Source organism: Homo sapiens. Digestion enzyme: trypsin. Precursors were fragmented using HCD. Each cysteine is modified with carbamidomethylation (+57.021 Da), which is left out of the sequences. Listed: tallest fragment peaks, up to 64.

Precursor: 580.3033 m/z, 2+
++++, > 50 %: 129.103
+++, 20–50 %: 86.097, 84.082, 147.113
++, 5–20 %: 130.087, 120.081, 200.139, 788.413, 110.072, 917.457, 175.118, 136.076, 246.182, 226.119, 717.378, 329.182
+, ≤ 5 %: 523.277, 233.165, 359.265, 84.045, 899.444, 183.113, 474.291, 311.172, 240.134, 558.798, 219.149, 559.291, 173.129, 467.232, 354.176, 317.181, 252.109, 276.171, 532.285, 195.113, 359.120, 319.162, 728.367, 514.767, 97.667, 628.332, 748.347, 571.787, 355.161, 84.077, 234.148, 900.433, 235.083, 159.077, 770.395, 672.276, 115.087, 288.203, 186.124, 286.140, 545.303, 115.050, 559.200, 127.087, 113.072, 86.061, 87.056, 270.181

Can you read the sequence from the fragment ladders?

The precursor at m/z 580.3033, charge 2+, has a neutral mass of 1158.592 Da.

The y-ion series, read from the C-terminus, with a start of 19.018 (water plus a proton):
y1 147.113: +128.095 = K
y2 246.182: +99.069 = V
y3 359.265: +113.083 = L/I
y4 474.291: +115.026 = D
y6 717.378: +243.087 = a mass that would fit D + Q, or E + N, or G + W
y7 788.413: +71.035 = A
y8 917.457: +129.044 = E
From the last y ion up to MH+: 242.14 = a mass that would fit E + L/I, or K + N

Sequence with mass gaps: <242.14>EA<243.087>DLVK. L = Leu or Ile.

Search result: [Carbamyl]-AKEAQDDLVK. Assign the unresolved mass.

[Carbamyl]-AK weighs 242.138, for the gap of 242.14.
QD weighs 243.086, for the gap of 243.087.
Total: 1158.588 Da calculated, 1158.592 Da from the precursor.

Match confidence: 0.99
Annotation: [(129.103, "y1-H2O+"), (86.097, "imm L/I"), (84.082, "imm K-NH3"), (147.113, "y1+"), (130.087, "y1-NH3+"), (788.413, "y7+"), (917.457, "y8+"), (246.182, "y2+"), (226.119, "b2-NH3+"), (717.378, "y6+"), (329.182, "internal KEA"), (523.277, "y9++"), (359.265, "y3+"), (84.045, "imm E-H2O"), (899.444, "y8-H2O+"), (474.291, "y4+"), (311.172, "internal KEA-H2O"), (354.176, "b3-H2O+"), (359.120, "internal QDD"), (514.767, "y9-NH3++"), (571.787, "prec-NH3++"), (355.161, "b3-NH3+"), (900.433, "y8-NH3+"), (770.395, "y7-H2O+"), (286.140, "b5++"), (115.050, "b1+"), (87.056, "a1+")]